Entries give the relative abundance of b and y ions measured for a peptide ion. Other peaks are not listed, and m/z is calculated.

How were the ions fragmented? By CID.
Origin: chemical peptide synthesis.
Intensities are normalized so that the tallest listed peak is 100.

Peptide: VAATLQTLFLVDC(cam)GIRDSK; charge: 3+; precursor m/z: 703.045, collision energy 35
-----
234.145[6] y2
242.150[6] b3
253.140[1] y4++
338.193[1] y6++
343.198[8] b4
349.172[1] y3
418.208[11] y7++
456.282[8] b5
475.722[4] y8++
505.273[4] y4
525.256[3] y9++
581.798[9] y10++
584.340[6] b6
618.357[6] y5
655.332[21] y11++
675.378[18] y6
685.388[57] b7
711.874[4] y12++
762.398[29] y13++
798.472[5] b8
826.427[100] y14++
835.409[5] y7
882.969[99] y15++
937.496[4] b17++
945.540[7] b9
950.436[2] y8
1004.530[75] y18++
1049.504[1] y9
1058.625[1] b10
1157.693[1] b11
1162.589[1] y10
1272.720[1] b12
-----

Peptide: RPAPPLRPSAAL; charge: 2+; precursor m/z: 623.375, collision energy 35
-----
203.139[2] y2
254.161[6] b2
274.176[1] y3
325.198[7] b3
364.227[1] y7++
394.748[18] b7++
412.753[2] y8++
422.251[5] b4
443.275[1] b8++
458.261[11] y5
461.279[26] y9++
486.791[4] b9++
496.798[1] y10++
519.304[1] b5
522.309[8] b10++
545.324[3] y11++
557.828[25] b11++
614.362[100] y6
632.388[8] b6
727.446[1] y7
788.489[7] b7
824.499[6] y8
885.542[1] b8
921.552[25] y9
992.589[12] y10
1089.641[62] y11
1114.648[1] b11
-----

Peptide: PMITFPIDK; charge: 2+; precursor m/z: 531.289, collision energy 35
-----
229.101[34] b2
262.140[9] y2
310.176[1] y5++
342.185[16] b3
375.224[2] y3
417.242[3] y7++
443.232[8] b4
472.277[18] y4
482.762[1] y8++
590.301[7] b5
619.345[18] y5
687.353[2] b6
720.393[63] y6
800.438[21] b7
833.477[100] y7
915.464[11] b8
964.517[14] y8
-----

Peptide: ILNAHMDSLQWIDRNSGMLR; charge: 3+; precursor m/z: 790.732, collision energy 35
-----
227.175[2] b2
275.161[1] b5++
282.152[2] y5++
288.203[1] y2
339.174[1] y6++
341.218[8] b3
398.195[2] b7++
412.255[5] b4
417.224[21] y7++
419.243[2] y3
474.738[3] y8++
476.265[4] y4
498.253[3] b9++
531.280[7] y9++
549.314[12] b5
562.282[3] b10++
563.297[4] y5
624.319[9] y10++
655.322[9] b11++
677.340[32] y6
680.355[15] b6
688.349[7] y11++
711.864[16] b12++
769.377[30] b13++
795.382[1] b7
833.441[11] y7
845.920[51] y14++
847.428[2] b14++
882.414[4] b8
904.449[5] b15++
911.440[100] y15++
947.965[4] b16++
948.468[4] y8
976.476[6] b17++
979.970[84] y16++
995.498[4] b9
1015.488[44] y17++
1061.552[3] y9
1072.510[94] y18++
1098.538[9] b19++
1123.556[6] b10
1129.052[6] y19++
1247.631[1] y10
1309.636[1] b11
1422.720[1] b12
1537.747[3] b13
1575.806[1] y13
-----

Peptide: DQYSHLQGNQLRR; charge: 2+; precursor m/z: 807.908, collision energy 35
-----
244.093[1] b2
331.220[1] y2
372.669[1] b6++
407.156[1] b3
436.246[1] y7++
436.698[1] b7++
444.304[1] y3
492.789[1] y8++
494.188[1] b4
522.231[1] b9++
561.318[2] y9++
572.363[1] y4
586.260[1] b10++
604.834[2] y10++
631.247[1] b5
686.366[4] y11++
686.406[4] y5
720.853[2] b12++
743.427[3] y6
744.331[4] b6
750.395[100] y12++
871.486[1] y7
872.390[2] b7
929.411[1] b8
984.570[1] y8
1043.454[1] b9
1121.629[1] y9
1171.513[1] b10
1208.661[1] y10
1284.597[1] b11
1440.698[4] b12
-----

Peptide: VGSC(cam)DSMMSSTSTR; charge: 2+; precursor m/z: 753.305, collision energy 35
-----
244.129[2] b3
276.167[6] y2
363.199[23] y3
385.179[1] y7++
404.160[3] b4
450.699[1] y8++
464.246[18] y4
494.215[1] y9++
519.187[19] b5
551.278[35] y5
606.219[6] b6
631.744[17] y11++
638.310[100] y6
675.260[20] y12++
703.771[16] y13++
737.259[14] b7
769.351[73] y7
868.300[13] b8
900.391[33] y8
955.332[6] b9
987.423[51] y9
1042.364[4] b10
1102.450[30] y10
1143.411[4] b11
1230.443[2] b12
1262.481[7] y11
1331.491[3] b13
1349.513[2] y12
1406.534[2] y13
-----